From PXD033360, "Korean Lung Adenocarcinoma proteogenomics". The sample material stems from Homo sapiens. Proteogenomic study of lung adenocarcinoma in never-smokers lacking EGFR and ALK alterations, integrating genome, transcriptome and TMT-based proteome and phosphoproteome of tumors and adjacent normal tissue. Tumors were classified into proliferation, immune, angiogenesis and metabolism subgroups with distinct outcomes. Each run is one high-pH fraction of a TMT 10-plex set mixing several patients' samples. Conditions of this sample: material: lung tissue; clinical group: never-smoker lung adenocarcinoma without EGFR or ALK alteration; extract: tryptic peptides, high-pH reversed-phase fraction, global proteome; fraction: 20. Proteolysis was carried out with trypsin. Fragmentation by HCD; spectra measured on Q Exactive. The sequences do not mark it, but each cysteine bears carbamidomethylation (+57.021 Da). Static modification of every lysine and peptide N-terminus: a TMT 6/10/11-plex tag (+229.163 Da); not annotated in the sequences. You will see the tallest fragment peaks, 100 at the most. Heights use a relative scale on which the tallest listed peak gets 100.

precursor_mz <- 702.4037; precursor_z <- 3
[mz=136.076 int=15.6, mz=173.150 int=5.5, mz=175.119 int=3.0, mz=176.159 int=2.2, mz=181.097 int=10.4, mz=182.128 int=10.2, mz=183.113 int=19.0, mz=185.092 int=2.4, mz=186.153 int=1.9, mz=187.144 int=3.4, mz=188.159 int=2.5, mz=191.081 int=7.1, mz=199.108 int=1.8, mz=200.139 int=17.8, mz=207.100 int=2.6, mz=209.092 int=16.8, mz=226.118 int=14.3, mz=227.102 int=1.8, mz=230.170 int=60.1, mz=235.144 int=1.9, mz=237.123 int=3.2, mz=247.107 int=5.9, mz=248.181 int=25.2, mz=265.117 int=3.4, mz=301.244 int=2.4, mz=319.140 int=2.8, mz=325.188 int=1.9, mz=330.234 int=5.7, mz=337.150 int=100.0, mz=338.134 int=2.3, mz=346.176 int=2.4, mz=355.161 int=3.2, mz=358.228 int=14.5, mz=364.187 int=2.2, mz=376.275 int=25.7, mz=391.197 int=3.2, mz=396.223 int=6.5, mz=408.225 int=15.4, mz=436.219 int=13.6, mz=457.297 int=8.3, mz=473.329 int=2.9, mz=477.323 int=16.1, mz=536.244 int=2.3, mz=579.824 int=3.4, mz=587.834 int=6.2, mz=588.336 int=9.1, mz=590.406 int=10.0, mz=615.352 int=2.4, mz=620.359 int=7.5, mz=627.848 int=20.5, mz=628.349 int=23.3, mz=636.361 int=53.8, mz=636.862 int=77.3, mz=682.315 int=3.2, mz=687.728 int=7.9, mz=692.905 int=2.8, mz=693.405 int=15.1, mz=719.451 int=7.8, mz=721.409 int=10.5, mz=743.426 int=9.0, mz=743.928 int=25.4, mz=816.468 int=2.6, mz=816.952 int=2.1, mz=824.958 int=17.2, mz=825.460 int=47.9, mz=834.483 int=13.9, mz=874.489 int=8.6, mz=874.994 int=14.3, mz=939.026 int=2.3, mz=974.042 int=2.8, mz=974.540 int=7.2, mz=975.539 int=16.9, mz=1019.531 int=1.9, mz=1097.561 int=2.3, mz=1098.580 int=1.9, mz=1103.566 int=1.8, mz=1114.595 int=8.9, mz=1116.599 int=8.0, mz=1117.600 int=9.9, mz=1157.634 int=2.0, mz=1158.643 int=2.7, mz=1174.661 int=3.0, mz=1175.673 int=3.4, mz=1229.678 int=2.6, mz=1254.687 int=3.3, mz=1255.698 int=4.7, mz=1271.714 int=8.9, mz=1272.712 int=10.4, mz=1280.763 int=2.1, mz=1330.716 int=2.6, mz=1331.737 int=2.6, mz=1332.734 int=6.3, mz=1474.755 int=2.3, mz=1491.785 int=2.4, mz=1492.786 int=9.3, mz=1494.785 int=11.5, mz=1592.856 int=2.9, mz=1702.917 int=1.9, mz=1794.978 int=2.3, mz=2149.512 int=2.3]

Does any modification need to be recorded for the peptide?
No.

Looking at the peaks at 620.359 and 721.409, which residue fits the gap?
The spacing comes out at 101.050. That corresponds to threonine (T), residue mass 101.048.

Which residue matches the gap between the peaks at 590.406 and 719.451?
The step is 129.045; glutamate (E) has residue mass 129.043 and matches it.

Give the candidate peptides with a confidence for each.
  QVYTLPPSRDELTK (confidence 0.99)

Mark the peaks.
376.28	y1
477.32	y2
590.41	y3
719.45	y4
1174.66	y8
587.83	y8²⁺
692.91	y10²⁺
743.43	y11²⁺
824.96	y12²⁺
874.49	y13²⁺
358.23	b1
457.30	b2
620.36	b3
721.41	b4
834.48	b5
1157.63	y8-NH3
330.23	a1
346.18	int VYT-H2O
364.19	int VYT
682.32	int PPSRDE
136.08	imm Y
230.17	cleaved tag
874.99	y13²⁺ 13C
1158.64	y8-NH3 13C
1175.67	y8 13C

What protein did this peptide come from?
Immunoglobulin gamma-1 heavy chain (P0DOX5), residues 349 to 362 (shared; other genes: 1).

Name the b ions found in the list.
b1, b2, b3, b4 and b5.